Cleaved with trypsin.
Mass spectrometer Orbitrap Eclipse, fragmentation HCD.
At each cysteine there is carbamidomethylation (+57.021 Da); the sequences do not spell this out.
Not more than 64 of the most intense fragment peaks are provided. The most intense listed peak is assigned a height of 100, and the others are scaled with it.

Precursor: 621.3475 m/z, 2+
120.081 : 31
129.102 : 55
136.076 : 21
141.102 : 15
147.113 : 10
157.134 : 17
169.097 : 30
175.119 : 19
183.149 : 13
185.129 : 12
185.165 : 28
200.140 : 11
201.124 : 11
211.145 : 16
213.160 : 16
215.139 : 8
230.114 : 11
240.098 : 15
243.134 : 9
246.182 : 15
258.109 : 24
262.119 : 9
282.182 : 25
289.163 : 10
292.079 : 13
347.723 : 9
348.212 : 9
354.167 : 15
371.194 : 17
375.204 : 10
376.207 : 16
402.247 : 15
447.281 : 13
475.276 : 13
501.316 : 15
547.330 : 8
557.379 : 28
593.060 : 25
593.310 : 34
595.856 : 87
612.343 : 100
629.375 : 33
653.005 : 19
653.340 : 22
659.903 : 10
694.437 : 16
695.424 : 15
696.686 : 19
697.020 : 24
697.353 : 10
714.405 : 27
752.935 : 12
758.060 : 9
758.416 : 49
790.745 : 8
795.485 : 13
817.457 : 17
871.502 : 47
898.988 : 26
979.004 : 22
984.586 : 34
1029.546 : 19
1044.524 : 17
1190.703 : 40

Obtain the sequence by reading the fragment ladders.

Precursor record: m/z 621.3475 | charge 2+ | neutral mass 1240.680 Da.

From a start of water plus a proton (19.018), the y ions read from the C-terminal end:
y1 175.119: +156.101 = R
y2 289.163: +114.044 = N
y3 402.247: +113.084 = L/I
y4 501.316: +99.069 = V
y5 629.375: +128.059 = Q
y6 758.416: +129.041 = E
y7 871.502: +113.086 = L/I
y8 984.586: +113.084 = L/I
Going from the last y ion to the whole peptide (MH+): 257.10 = a gap that could be A + W, or C(+57.02) + P, or E + Q

b ladder from the N-terminus, baseline proton = 1.007:
b2 258.109: +257.102 = a gap that could be A + W, or C(+57.02) + P, or E + Q
b3 371.194: +113.085 = L/I

Combined: (257.102 Da)LLEQVLNR. These steps give only the mass of each gap. I and L are not distinguished.

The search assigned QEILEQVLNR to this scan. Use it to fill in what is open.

QE accounts for the 257.102 gap (calc. 257.101).
Its calculated mass is 1240.678 Da, and the precursor gives 1240.680.

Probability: 99%
Interpreted peaks: 175.119 -> y1, 230.114 -> a2, 240.098 -> b2-H2O, 258.109 -> b2, 289.163 -> y2, 354.167 -> b3-NH3, 371.194 -> b3, 402.247 -> y3, 501.316 -> y4, 612.343 -> p-H2O 2+, 629.375 -> y5, 758.416 -> y6, 871.502 -> y7, 984.586 -> y8
Likely also present: LPAIMCYEDAKPGLQTHGVIIR (4+, m/z 621.33): 211.145 -> b2, 282.182 -> b3, 557.379 -> y5, 694.437 -> y6, 795.485 -> y7, 1190.703 -> y11